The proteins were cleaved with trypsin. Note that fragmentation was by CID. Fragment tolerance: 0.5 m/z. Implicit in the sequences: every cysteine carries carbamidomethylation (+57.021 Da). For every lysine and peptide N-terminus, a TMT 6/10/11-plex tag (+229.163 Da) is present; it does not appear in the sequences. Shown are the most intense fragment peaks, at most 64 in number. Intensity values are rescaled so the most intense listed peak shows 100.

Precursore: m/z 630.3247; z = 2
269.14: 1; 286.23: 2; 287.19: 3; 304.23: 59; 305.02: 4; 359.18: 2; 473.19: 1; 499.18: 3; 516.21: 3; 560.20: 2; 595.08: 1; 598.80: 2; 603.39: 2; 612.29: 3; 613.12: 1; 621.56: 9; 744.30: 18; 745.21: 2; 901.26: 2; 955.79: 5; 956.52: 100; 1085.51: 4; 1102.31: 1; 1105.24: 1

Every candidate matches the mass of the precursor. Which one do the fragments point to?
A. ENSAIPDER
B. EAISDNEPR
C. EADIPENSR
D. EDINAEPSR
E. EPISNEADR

A.

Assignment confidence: 99%
Labelled peaks: 956.52 is b7, 304.23 is y2, 744.30 is b5, 621.56 is p-H2O^2, 1085.51 is b8, 516.21 is y4, 287.19 is y2-NH3, 499.18 is y4-NH3, 612.29 is y5-NH3, 901.26 is y8, 359.18 is b1, 286.23 is y2-H2O, 745.21 is b5 13C, 613.12 is y5-NH3 13C, 473.19 is b2